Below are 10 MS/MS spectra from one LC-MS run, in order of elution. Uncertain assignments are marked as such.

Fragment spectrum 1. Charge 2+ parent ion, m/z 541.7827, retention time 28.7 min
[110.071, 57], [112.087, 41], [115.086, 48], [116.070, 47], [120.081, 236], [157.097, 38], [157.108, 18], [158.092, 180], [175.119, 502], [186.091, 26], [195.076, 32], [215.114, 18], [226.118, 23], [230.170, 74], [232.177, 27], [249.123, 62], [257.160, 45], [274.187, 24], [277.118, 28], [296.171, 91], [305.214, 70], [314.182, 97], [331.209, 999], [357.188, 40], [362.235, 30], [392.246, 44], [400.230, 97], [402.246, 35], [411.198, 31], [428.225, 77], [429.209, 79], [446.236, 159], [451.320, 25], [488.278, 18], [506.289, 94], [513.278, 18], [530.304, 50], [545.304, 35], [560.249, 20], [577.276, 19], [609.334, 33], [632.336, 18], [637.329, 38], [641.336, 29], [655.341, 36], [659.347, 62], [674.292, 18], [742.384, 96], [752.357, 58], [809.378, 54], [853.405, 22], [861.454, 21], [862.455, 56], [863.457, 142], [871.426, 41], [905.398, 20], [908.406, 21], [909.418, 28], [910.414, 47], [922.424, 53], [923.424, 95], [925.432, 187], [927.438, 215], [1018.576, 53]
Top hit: [+304.2071]-SNMN[+0.9840]GVR
Match probability: 99%
Modified residues: a TMTpro tag on the N-terminus and deamidation on N4
Monoisotopic mass: 1081.5511 Da
Precursor mass error: -0.2 ppm
Protein match: Protein O-GlcNAcase (Oga, Q9EQQ9)
Fragment matches:
- y3, 331.209
- y1, 175.119
- y1-NH3, 158.092
- y4, 446.236
- y3-NH3, 314.182
- b2, 506.289
- y4-NH3, 429.209
- y4-H2O, 428.225
- whole tag, 305.214
- b4, 752.357
- b5, 809.378
- y2-NH3, 257.160
- b1, 392.246
- immonium R-NH3, 112.087
- int. GV, 157.097
- b3, 637.329
- a3, 609.334
- y2, 274.187
- y5-NH3, 560.249
- y5, 577.276
- b2-H2O, 488.278
- y1-H2O, 157.108
- y6-NH3, 674.292

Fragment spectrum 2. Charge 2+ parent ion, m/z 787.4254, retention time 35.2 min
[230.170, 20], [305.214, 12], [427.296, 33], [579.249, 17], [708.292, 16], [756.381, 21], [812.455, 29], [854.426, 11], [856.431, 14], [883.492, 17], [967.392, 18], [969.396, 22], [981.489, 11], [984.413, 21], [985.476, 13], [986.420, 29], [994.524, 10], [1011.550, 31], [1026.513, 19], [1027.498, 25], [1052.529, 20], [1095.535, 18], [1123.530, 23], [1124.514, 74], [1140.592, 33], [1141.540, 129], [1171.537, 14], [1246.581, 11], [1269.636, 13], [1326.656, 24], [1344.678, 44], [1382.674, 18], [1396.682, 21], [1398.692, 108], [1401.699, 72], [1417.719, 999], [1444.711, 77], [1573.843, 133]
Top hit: none found

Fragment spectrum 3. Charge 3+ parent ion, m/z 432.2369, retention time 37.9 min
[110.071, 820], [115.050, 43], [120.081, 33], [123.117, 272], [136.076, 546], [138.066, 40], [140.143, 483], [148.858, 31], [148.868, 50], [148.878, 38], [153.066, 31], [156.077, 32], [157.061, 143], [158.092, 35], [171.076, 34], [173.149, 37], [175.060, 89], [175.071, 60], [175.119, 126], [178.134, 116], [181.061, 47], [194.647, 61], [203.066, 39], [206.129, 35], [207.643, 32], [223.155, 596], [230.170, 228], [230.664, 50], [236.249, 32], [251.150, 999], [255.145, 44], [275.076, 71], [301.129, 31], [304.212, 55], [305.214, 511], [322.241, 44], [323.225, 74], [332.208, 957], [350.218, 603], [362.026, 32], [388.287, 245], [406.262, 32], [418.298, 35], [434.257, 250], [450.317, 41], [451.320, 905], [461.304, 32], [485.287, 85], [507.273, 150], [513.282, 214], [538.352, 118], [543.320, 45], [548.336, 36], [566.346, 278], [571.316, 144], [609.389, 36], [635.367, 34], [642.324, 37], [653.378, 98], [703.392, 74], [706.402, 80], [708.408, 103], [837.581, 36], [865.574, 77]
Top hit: HLVYESDK[+304.2071]
Match probability: 99%
Modified residues: a TMTpro tag on K8
Monoisotopic mass: 1293.6890 Da
Precursor mass error: -0.1 ppm
Protein match: Reticulocalbin-1 (Rcn1, Q05186)
Fragment matches:
- b2, 251.150
- b3-H2O, 332.208
- y1, 451.320
- immonium H, 110.071
- b3, 350.218
- a2, 223.155
- immonium Y, 136.076
- whole tag, 305.214
- y2, 566.346
- b4, 513.282
- y3, 653.378
- a4, 485.287
- int. SD-CO, 175.071
- int. SD, 203.066
- b5, 642.324
- y2-H2O, 548.336
- y3-H2O, 635.367

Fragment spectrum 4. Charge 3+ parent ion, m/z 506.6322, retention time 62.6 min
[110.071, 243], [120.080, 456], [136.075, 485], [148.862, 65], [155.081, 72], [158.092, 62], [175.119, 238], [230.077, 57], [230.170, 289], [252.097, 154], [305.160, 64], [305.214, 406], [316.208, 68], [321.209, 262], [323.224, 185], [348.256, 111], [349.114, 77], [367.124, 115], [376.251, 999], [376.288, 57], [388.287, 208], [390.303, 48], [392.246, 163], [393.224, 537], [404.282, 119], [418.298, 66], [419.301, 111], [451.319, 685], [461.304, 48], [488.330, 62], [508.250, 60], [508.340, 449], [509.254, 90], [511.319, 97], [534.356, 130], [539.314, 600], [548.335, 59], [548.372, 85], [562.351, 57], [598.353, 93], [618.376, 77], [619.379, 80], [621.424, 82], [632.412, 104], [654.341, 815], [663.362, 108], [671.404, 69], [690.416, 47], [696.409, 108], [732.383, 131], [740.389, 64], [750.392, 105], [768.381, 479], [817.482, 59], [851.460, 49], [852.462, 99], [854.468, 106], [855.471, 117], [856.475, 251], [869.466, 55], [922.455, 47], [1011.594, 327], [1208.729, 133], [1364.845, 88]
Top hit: K[+304.2071]DDSFLGK[+304.2071]
Match probability: 80%
Close rivals: [+304.2071]-KDDSFLGK[+304.2071], probability 10%
Protein match: Alpha-parvin (Parva, Q9EPC1)
Fragment matches (top candidate):
- y1, 451.319
- immonium F, 120.080
- y2, 508.340
- whole tag, 305.214
- b4-H2O, 732.383
- b3, 663.362
- b4, 750.392
- y3, 621.424
- b2, 548.335

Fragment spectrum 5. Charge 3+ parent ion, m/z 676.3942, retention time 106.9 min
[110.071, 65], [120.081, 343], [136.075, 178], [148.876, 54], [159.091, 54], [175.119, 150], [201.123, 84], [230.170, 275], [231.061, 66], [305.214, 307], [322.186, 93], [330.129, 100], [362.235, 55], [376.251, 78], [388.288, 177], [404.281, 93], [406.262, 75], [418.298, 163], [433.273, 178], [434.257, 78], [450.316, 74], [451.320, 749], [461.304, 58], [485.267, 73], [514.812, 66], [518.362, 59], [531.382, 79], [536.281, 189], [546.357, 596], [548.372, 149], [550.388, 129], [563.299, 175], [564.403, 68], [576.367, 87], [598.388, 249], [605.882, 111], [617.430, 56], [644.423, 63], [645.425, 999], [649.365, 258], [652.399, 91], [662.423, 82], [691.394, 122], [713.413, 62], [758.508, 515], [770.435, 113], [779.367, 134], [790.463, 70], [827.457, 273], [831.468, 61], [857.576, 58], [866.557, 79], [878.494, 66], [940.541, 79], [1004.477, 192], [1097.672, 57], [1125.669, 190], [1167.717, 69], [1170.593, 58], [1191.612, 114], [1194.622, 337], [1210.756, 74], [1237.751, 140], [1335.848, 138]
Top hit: [+304.2071]-GALVIVN[+0.9840]DLGGDFK[+304.2071]
Match probability: 95%
Modified residues: a TMTpro tag on the N-terminus, deamidation on N7 and a TMTpro tag on K14
Monoisotopic mass: 2026.1596 Da
Precursor mass error: +0.6 ppm
Protein match: Peroxisomal multifunctional enzyme type 2 (Hsd17b4, P51660)
Fragment matches:
- b4, 645.425
- y1, 451.320
- b3, 546.357
- b5, 758.508
- immonium F, 120.081
- whole tag, 305.214
- y5, 827.457
- y2, 598.388
- b2, 433.273
- y4, 770.435
- int. VN[+0.9840]D, 330.129
- y6, 940.541
- int. N[+0.9840]D, 231.061
- y3, 713.413
- a3, 518.362
- y8, 1170.593
- b6, 857.576
- a4, 617.430
- b1, 362.235

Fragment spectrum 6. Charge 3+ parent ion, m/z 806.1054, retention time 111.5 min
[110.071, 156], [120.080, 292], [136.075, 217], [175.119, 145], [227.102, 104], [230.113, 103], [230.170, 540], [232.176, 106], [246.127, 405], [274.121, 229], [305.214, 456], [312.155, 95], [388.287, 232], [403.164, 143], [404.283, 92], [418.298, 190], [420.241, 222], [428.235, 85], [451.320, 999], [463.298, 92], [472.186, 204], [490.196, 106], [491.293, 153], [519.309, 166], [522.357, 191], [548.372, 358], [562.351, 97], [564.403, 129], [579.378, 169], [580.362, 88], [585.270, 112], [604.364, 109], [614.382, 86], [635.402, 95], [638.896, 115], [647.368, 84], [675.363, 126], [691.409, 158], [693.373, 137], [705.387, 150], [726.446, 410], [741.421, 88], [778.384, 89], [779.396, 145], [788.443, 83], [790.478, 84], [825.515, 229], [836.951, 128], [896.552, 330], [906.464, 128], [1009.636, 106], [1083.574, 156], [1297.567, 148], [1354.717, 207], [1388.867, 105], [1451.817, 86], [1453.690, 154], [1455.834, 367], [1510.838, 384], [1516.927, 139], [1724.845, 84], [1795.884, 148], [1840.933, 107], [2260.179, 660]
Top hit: [+304.2071]-DLNC[+57.0215]VPEIADTLGAVAK[+304.2071] + a sodium ion in place of a proton (+21.982 Da) (site open)
Match probability: 90%
Protein match: Protein arginine N-methyltransferase 5 (Prmt5, Q8CIG8)
Fragment matches:
- y1, 451.320
- whole tag, 305.214
- y12, 1510.838
- b1, 420.241
- y2, 522.357
- b10, 1453.690
- b14, 1795.884
- b5, 906.464
- b13, 1724.845
- b3, 647.368

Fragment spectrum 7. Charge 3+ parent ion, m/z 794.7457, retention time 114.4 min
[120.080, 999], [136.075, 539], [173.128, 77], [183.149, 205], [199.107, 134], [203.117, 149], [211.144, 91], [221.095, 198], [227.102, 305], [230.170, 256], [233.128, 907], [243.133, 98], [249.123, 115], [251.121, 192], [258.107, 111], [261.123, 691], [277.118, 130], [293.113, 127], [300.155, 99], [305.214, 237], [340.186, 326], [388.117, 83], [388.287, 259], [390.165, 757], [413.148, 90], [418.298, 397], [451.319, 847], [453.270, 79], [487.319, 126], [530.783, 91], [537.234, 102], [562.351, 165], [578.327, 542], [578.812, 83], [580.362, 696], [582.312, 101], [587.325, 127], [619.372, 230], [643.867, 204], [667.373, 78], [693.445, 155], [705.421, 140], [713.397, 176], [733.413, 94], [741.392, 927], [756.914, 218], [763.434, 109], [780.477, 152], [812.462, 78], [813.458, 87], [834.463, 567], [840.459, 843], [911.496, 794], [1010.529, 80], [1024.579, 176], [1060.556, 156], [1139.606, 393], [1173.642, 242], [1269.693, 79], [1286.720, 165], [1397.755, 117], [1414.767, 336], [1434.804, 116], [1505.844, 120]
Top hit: TNGK[+304.2071]EPELLEPIPYEFMA
Match probability: 90%
Modified residues: a TMTpro tag on K4
Monoisotopic mass: 2381.2149 Da
Precursor mass error: +0.1 ppm
Protein match: Large ribosomal subunit protein eL21 (Rpl21, O09167)
Fragment matches:
- immonium F, 120.080
- int. PYE, 390.165
- b5, 834.463
- immonium Y, 136.075
- int. PEL, 340.186
- b8, 1173.642
- whole tag, 305.214
- int. GK[+304.2071]E, 619.372
- b11²⁺, 756.914
- b9²⁺, 643.867
- y2, 221.095
- b9, 1286.720
- b7, 1060.556
- b4, 705.421
- b8²⁺, 587.325
- b10-H2O, 1397.755
- int. PYEF, 537.234
- int. PELLE, 582.312
- int. NGK[+304.2071]E, 733.413
- b7²⁺, 530.783
- b12²⁺, 813.458
- b8-NH3²⁺, 578.812
- int. PELL, 453.270
- b9-NH3, 1269.693

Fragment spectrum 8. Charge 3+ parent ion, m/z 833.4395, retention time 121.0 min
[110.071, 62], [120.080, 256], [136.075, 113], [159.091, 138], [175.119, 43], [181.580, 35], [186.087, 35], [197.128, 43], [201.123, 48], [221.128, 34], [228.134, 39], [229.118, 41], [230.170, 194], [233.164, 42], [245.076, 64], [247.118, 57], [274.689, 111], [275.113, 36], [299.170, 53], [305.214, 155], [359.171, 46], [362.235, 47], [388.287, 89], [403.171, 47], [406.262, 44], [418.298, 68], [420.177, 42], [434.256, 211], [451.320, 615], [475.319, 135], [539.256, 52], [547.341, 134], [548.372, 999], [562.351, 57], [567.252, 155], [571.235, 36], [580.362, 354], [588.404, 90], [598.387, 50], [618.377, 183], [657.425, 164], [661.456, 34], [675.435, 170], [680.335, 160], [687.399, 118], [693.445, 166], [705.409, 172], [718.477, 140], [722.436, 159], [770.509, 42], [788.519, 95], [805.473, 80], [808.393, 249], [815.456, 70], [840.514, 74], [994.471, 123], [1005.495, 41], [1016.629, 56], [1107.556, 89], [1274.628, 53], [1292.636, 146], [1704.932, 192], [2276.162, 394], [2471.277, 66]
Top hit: HTDNVIQWLNAMDEIGLPK[+304.2071]
Match probability: 99%
Modified residues: a TMTpro tag on K19
Monoisotopic mass: 2497.2960 Da
Precursor mass error: +0.3 ppm
Fragment matches:
- y2, 548.372
- y1, 451.320
- b7, 808.393
- b6, 680.335
- whole tag, 305.214
- b5, 567.252
- b11, 1292.636
- y4, 718.477
- immonium W, 159.091
- b8, 994.471
- y2²⁺, 274.689
- b9, 1107.556
- immonium H, 110.071
- b11-H2O, 1274.628
- int. LNA, 299.170
- a5, 539.256
- y3, 661.456

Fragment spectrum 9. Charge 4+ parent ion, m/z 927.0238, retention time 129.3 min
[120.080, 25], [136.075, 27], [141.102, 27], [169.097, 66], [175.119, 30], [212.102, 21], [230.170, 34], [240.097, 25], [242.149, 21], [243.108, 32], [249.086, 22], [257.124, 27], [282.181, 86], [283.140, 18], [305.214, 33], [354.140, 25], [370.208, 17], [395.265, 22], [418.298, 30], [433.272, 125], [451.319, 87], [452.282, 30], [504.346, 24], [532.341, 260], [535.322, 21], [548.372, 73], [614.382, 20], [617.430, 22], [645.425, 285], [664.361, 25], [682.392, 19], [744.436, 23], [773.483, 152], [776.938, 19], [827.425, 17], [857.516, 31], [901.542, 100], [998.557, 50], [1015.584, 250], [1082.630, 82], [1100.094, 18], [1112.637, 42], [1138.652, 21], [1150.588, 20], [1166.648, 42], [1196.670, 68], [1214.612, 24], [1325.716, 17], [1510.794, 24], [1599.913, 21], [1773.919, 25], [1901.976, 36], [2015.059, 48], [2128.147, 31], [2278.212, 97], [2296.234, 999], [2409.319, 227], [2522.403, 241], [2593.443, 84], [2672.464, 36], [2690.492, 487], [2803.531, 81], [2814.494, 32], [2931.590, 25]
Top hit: unassigned

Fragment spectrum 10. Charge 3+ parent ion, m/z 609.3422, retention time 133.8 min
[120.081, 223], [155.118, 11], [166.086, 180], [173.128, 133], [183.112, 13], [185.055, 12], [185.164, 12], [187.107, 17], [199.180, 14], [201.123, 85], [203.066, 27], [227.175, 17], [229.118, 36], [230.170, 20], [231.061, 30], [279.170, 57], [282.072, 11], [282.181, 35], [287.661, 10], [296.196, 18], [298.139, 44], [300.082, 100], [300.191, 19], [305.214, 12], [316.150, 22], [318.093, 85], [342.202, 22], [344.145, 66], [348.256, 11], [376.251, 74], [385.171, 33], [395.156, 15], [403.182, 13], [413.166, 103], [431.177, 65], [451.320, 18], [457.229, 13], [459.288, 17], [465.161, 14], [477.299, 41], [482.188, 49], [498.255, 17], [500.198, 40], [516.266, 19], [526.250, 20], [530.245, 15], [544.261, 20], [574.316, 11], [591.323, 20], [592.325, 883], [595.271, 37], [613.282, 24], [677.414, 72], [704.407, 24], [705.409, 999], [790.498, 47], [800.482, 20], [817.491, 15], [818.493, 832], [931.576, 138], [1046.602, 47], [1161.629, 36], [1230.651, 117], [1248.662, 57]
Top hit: [+304.2071]-ATDLLLDDSLVSLF
Match probability: 99%
Modified residues: a TMTpro tag on the N-terminus
Monoisotopic mass: 1825.0045 Da
Precursor mass error: +0.1 ppm
Protein match: Peroxiredoxin-5, mitochondrial (Prdx5, P99029)
Fragment matches:
- b4, 705.409
- b3, 592.325
- b5, 818.493
- immonium F, 120.081
- y1, 166.086
- b6, 931.576
- int. SL-CO, 173.128
- b9-H2O, 1230.651
- int. DDS-H2O, 300.082
- int. DDS, 318.093
- int. SL, 201.123
- b1, 376.251
- a4, 677.414
- int. LDD, 344.145
- int. LDDS, 431.177
- b9, 1248.662
- y2, 279.170
- a5, 790.498
- b7, 1046.602
- int. DSL-H2O, 298.139
- b2, 477.299
- b8, 1161.629
- int. DL, 229.118
- int. SLV-H2O, 282.181
- int. DD, 231.061
- int. DS, 203.066
- int. DLL, 342.202
- int. DSL, 316.150
- b5-H2O, 800.482
- int. SLV, 300.191
- b2-H2O, 459.288
- int. LL, 227.175
- int. VS, 187.107
- int. LL-CO, 199.180
- int. SL-H2O, 183.112
- int. LLDD, 457.229
- whole tag, 305.214
- int. DS-H2O, 185.055
- b3-H2O, 574.316
- a1, 348.256

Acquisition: The sample material stems from Mus musculus. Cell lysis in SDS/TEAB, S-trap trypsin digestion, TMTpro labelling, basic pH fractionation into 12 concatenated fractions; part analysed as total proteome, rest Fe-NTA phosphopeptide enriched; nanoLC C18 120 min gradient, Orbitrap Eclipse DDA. Sample details: material: chondrocytes; extract: total protein (unenriched); fraction: 04. Digestion was done with trypsin.